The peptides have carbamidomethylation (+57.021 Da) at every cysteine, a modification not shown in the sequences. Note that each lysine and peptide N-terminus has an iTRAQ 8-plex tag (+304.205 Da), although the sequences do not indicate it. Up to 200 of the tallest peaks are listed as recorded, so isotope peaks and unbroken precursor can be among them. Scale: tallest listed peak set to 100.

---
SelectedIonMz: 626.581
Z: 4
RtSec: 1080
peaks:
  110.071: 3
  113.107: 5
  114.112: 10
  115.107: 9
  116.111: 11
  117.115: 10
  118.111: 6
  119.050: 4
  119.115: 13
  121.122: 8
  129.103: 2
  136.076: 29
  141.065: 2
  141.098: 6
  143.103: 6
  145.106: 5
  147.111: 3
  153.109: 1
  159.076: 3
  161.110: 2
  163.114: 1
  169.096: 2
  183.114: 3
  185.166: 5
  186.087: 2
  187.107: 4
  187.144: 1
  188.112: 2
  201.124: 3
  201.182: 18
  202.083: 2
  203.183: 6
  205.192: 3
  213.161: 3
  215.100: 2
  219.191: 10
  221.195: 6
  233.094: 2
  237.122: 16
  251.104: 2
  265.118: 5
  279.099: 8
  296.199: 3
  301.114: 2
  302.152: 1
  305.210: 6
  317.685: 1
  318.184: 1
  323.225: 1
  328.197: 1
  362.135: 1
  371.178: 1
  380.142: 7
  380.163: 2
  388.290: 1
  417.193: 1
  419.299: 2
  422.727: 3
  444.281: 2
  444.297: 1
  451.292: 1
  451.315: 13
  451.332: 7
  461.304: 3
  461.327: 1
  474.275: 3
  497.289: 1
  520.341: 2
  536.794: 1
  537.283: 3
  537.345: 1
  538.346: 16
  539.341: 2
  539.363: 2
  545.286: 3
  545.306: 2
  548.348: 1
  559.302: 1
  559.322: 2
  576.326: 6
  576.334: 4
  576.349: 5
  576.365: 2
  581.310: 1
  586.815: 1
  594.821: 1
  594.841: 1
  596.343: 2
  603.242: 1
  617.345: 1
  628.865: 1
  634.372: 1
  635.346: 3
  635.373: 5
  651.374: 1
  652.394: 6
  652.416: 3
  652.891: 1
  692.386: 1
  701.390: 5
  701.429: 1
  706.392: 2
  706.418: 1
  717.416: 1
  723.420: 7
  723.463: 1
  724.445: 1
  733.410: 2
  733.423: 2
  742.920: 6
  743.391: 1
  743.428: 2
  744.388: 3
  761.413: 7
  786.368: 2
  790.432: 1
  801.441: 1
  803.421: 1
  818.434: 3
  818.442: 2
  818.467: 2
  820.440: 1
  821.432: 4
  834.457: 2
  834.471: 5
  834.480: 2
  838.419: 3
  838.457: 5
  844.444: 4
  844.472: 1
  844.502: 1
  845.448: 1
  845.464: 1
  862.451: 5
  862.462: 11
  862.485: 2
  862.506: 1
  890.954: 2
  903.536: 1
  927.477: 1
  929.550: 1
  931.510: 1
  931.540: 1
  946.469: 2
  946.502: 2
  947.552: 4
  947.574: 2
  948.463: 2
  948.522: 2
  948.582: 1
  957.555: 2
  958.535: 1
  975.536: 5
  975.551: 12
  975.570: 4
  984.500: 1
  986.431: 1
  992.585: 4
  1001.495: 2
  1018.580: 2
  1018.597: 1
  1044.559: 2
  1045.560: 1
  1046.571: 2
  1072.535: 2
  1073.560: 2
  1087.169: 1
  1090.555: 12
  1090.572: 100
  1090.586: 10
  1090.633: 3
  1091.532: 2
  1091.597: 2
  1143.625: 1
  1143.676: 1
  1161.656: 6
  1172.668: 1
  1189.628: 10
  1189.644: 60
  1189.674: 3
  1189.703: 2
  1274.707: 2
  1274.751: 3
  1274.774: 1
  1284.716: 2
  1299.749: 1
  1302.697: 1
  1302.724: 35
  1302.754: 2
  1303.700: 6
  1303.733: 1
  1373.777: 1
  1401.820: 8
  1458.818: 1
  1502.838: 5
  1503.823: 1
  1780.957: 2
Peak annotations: 451.315 y1 +K | 538.346 y2 +S | 652.394 y3 +N | 723.420 y4 +A | 838.457 y5 +D | 1001.495 y6 +Y | 821.432 y12(2+) | 461.304 b1 +R | 576.334 b2 +D | 761.413 b4 +GQ | 862.462 b5 +T | 975.551 b6 +L | 1090.586 b7 +N[Deamidated] | 1189.644 b8 +V | 1302.724 b9 +L | 1401.820 b10 +V | 701.390 b10(2+) | 1502.838 b11 +T | 1780.957 b13 +YD | 890.954 b13(2+) | 520.341 y2-H2O | 634.372 y3-H2O | 635.373 y3-NH3 | 317.685 y3-H2O(2+) | 706.392 y4-NH3 | 820.440 y5-H2O | 984.500 y6-NH3 | 927.477 y14-NH3(2+) | 559.322 b2-NH3 | 743.391 b4-H2O | 744.388 b4-NH3 | 844.444 b5-H2O | 845.464 b5-NH3 | 422.727 b5-H2O(2+) | 957.555 b6-H2O | 958.535 b6-NH3 | 1072.535 b7-H2O | 1073.560 b7-NH3 | 536.794 b7-H2O(2+) | 537.283 b7-NH3(2+) | 586.815 b8-NH3(2+) | 1284.716 b9-H2O | 692.386 b10-H2O(2+) | 742.920 b11-H2O(2+) | 548.348 a2 | 733.423 a4 | 834.471 a5 | 947.552 a6 | 1161.656 a8 | 1373.777 a10 | 183.114 internal VT-H2O | 185.166 internal VL-CO | 186.087 internal GQ | 187.107 internal N[Deamidated]V-CO | 201.124 internal VT | 202.083 internal NS | 213.161 internal VL | 215.100 internal N[Deamidated]V | 237.122 internal TY-CO | 251.104 internal YD-CO | 265.118 internal TY | 279.099 internal YD | 301.114 internal DGQ | 362.135 internal TYD-H2O | 380.142 internal TYD | 136.076 Y immonium | 305.210 intact tag | 113.107 reporter | 114.112 reporter | 115.107 reporter | 116.111 reporter | 117.115 reporter | 118.111 reporter | 119.115 reporter | 121.122 reporter | 539.341 y2 isotope | 743.428 b11-H2O(2+) isotope | 845.448 b5-H2O isotope | 1091.597 b7 isotope | 1303.733 b9 isotope | 1503.823 b11 isotope
Candidates, best first:
1. RDGQTLN[Deamidated]VLVTYDANSK (prob. 99%)
PTMs: deamidation on N7
Elemental formula: C94[13C]14H179N29[15N]2O36
Theoretical neutral mass: 2502.3539 Da
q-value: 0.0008
Stretches of unproven order: G3-Q4

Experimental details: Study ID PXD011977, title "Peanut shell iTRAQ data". The sample analysed here came from Arachis hypogaea. Experimental condition: run type: fraction series; material: shell; extract: high-pH reversed-phase peptide fraction; itraq channels: mixed treatment conditions. Enzyme used for proteolysis: trypsin. Data acquired on TripleTOF 5600.